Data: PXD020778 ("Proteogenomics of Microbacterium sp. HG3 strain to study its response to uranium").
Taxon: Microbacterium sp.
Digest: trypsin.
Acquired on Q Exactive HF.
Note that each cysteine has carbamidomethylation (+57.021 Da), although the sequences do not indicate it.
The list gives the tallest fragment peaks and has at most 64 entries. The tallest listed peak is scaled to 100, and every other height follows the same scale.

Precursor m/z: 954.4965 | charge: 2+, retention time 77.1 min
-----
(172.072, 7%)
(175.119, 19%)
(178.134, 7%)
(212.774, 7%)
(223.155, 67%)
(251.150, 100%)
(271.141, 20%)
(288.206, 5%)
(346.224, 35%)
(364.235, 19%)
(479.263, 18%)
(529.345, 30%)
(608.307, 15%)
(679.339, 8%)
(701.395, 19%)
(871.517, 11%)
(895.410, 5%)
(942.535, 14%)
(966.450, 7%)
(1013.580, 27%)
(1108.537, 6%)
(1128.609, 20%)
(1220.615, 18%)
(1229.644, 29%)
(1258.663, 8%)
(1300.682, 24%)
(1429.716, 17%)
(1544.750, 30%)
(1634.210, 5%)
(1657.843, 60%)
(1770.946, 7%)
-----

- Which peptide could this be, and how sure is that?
  - HLIDEATDAAAVGDLAGLR (confidence 99%)

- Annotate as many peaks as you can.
  y1 = 175.119 | a2 = 223.155 | b2 = 251.150 | y2 = 288.206 | b3-H2O = 346.224 | b3 = 364.235 | b4 = 479.263 | y5 = 529.345 | b5 = 608.307 | b6 = 679.339 | y7 = 701.395 | b8 = 895.410 | y10 = 942.535 | b9 = 966.450 | y11 = 1013.580 | b11 = 1108.537 | y12 = 1128.609 | y13 = 1229.644 | y14 = 1300.682 | y15 = 1429.716 | y16 = 1544.750 | y17 = 1657.843 | y18 = 1770.946

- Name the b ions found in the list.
  b2, b3, b4, b5, b6, b8, b9 and b11.